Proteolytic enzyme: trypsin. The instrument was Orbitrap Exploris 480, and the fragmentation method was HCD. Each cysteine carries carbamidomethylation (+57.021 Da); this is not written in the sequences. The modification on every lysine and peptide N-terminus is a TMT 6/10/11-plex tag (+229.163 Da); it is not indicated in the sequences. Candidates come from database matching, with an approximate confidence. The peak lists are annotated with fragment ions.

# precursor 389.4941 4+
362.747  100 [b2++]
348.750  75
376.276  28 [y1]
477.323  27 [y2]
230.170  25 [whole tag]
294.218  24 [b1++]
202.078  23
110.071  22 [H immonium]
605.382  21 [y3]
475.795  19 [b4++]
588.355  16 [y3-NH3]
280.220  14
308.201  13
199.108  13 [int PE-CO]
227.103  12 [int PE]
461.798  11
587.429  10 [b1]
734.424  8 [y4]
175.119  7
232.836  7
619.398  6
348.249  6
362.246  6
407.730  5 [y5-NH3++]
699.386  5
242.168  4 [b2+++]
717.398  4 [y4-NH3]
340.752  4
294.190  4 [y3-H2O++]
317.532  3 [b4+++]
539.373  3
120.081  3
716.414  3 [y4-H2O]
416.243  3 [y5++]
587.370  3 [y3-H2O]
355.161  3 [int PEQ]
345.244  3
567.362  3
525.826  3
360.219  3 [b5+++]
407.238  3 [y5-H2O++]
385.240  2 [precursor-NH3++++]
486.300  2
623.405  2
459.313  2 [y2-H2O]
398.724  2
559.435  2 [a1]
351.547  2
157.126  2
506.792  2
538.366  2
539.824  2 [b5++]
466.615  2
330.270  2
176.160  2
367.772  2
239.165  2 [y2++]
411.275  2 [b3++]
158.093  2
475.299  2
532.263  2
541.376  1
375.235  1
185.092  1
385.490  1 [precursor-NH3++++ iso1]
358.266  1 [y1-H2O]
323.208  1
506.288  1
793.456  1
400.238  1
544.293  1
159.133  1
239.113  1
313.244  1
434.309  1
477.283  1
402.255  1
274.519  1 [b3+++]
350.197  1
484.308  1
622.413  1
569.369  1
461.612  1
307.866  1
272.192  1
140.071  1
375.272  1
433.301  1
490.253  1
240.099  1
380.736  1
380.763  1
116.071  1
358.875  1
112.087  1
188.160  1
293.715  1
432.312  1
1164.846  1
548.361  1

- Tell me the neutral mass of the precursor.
  Subtract 1.00728 from the m/z and multiply the result by 4: 1553.947 Da.

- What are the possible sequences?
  {"KHPEQTK": "98%"}

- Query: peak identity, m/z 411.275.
  Assignment for m/z 411.275: b3++, i.e. the first 3 residues (KHP), charge 2+.

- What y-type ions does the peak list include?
  y1, y2, y3, y4 and y5.

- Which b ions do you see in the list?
  b1, b2, b3, b4 and b5.